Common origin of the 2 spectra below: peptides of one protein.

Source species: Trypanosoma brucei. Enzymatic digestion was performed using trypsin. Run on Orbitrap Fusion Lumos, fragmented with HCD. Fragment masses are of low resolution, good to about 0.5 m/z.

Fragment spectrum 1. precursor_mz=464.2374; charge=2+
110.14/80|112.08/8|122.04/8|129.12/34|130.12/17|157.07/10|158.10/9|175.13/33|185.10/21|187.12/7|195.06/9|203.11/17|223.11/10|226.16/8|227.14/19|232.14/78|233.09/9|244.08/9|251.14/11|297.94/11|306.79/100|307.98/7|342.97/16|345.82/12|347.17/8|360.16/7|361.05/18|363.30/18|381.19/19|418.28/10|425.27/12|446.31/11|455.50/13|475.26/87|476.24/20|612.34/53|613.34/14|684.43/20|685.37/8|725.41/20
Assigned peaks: 232.14: y2, 347.17: y3, 418.28: y4, 475.26: y5, 612.34: y6, 306.79: y6++, 725.41: y7, 363.30: y7++, 203.11: b2, 227.14: b4++, 157.07: y1-H2O, 185.10: b2-H2O, 425.27: a4, 175.13: y1 or a2, 455.50: precursor-H2O++, 110.14: imm H, 476.24: y5 13C, 613.34: y6 13C
Best candidate: TTLHGADGR 99%

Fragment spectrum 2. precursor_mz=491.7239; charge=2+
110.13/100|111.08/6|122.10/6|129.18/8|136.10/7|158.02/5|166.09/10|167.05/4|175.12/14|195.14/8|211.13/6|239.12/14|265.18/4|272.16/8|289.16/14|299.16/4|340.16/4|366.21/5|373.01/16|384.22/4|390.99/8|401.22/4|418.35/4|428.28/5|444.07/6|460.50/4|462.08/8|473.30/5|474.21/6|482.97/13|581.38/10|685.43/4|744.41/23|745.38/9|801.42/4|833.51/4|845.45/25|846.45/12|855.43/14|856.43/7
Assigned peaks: 175.12: y1, 289.16: y2, 418.35: y3, 581.38: y4, 744.41: y5, 373.01: y5++, 845.45: y6, 239.12: b2, 272.16: y2-NH3, 401.22: y3-NH3, 384.22: b3-H2O, 211.13: a2, 482.97: precursor-H2O++, 136.10: imm Y, 745.38: y5 13C, 846.45: y6 13C
Best candidate: HTYYENR 99%

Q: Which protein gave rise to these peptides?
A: Uncharacterized protein (Tb09.160.5060, Q38EP6).

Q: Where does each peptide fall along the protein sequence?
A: HTYYENR (140-146), TTLHGADGR (239-247).

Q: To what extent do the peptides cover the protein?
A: Covered residues: 16/362 (4%).